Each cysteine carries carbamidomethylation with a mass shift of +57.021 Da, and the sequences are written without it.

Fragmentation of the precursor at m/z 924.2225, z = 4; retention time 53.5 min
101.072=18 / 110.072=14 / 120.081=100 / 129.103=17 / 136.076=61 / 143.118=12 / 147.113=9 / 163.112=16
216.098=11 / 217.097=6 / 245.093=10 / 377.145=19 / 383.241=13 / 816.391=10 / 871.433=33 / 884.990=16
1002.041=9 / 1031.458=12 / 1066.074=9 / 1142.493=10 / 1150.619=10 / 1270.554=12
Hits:
  FNDLGEKHFKGLVLVAFSQYLQQCPFEDHVK, probability 0.90
Molecular formula: C171H253N43O47S; Share of listed intensity explained: 88%; Taxon: Equus caballus; Neutral mass: 3692.861 Da; Order taken from the database: F1-D3, L4-A16, F17-S18, Y20-Q23, P25-D28, H29-V30
Fragment assignments:
101.072=18 imm(Q) / 110.072=14 imm(H) / 120.081=100 imm(F) / 129.103=17 y1-H2O+ / 136.076=61 imm(Y) / 143.118=12 unknown / 147.113=9 y1+ / 163.112=16 unknown
216.098=11 int(SQ) / 217.097=6 unknown / 245.093=10 b2-NH3+ / 377.145=19 b3+ / 383.241=13 y3+ / 816.391=10 unknown / 871.433=33 y7+ / 884.990=16 b16++
1002.041=9 b18++ / 1031.458=12 y8+ / 1066.074=9 b19++ / 1142.493=10 y9-NH3+ / 1150.619=10 unknown / 1270.554=12 y10-NH3+

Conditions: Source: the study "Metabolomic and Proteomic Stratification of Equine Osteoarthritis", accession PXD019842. The specimen is from Equus caballus. Synovial fluid from horses with varying osteoarthritis severity was analysed by label-free proteomics, both native and after ProteoMiner depletion. The study aims to find protein markers that stratify osteoarthritis severity. Recorded for this sample: material: synovial fluid; extract: native (no depletion). enzyme=trypsin. Instrument used: Q Exactive.